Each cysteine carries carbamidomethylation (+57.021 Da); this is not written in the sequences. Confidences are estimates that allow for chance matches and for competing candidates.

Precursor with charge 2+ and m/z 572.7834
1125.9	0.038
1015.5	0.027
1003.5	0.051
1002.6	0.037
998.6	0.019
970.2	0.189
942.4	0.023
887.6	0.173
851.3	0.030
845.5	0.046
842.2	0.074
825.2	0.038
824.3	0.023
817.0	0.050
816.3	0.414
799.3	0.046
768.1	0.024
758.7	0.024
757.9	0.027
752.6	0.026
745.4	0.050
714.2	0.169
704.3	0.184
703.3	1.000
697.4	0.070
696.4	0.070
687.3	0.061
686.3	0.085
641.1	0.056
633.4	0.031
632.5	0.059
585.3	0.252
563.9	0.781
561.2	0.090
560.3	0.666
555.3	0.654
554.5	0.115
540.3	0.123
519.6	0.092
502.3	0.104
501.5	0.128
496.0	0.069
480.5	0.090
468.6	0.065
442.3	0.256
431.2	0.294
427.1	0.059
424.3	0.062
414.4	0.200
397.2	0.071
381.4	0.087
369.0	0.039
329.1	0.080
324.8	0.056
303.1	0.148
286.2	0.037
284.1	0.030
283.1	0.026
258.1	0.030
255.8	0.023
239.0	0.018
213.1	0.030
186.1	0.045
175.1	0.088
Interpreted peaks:
y1 175.1
b3 258.1
y2-NH3 286.2
y2 303.1
b4 329.1
b5-H2O 424.3
y3 431.2
b5 442.3
y4 560.3
y4 13C 561.2
prec-H2O^2+ 563.9
b6 585.3
y5-NH3 or a7 686.3
b7-H2O 696.4
y5 703.3
y5 13C 704.3
b7 714.2
y6-NH3 799.3
y6 816.3
b8-H2O 824.3
b8 842.2
y7 887.6
a9 942.4
b9 970.2
y8 1002.6
Putative peptide: AADALE(me)EQQR - 90%
Modifications: methylation on E6
Formula: C46H77N15O19
Calculated monoisotopic mass: 1143.5520 Da
Mass error: +0.2 ppm
Bonds covered: 8 of 9
Species: Homo sapiens
Observed mass: 1143.552 Da
Residues the ladder does not order: none

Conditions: The sample originates from Homo sapiens. Recorded for this sample: strain: MCF-7; material: cells; extract: immunoprecipitate, in-gel trypsin digest. Digested with trypsin. Fragment masses are of low resolution, good to about 0.5 m/z.